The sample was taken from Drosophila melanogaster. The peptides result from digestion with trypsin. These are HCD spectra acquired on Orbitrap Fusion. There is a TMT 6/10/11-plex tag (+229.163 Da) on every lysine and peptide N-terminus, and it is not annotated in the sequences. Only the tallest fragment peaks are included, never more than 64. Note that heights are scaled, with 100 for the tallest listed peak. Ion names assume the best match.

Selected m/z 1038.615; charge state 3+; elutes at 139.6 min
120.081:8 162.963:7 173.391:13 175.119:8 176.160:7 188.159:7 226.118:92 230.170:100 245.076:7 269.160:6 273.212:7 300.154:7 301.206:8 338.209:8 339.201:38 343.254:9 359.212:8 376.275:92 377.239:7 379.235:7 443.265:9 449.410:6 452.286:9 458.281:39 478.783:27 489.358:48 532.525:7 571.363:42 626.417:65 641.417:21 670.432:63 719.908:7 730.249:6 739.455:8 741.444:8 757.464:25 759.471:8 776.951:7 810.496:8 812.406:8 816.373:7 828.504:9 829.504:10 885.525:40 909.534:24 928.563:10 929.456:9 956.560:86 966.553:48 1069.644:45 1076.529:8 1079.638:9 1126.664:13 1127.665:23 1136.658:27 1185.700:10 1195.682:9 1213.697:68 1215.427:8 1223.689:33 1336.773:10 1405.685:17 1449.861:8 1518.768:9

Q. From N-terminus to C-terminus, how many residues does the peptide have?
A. 27 residues in total.

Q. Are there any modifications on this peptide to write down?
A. Nope.

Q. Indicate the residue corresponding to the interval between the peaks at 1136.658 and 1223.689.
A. The difference is 87.031, which corresponds to serine (S), residue mass 87.032.

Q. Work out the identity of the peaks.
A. 376.275 y1; 489.358 y2; 626.417 y3; 741.444 y4; 909.534 y6; 966.553 y7; 1079.638 y8; 1136.658 y9; 1223.689 y10; 1336.773 y11; 1449.861 y12; 359.212 b1; 458.281 b2; 571.363 b3; 670.432 b4; 757.464 b5; 828.504 b6; 885.525 b7; 956.560 b8; 1069.644 b9; 1126.664 b10; 1213.697 b11; 829.504 y14-H2O^2; 739.455 b5-H2O; 810.496 b6-H2O; 1195.682 b11-H2O; 928.563 a8; 1185.700 a11; 226.118 internal PQ; 339.201 internal PQI; 452.286 internal PQIL; 230.170 intact tag

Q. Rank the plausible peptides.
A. EVIVSAGAIGSPQILLLSGIGPADHLK
Match probability: 0.99

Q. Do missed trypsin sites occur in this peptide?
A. There are none.

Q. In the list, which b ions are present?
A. b1, b2, b3, b4, b5, b6, b7, b8, b9, b10 and b11.

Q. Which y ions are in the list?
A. y1, y2, y3, y4, y6, y7, y8, y9, y10, y11 and y12.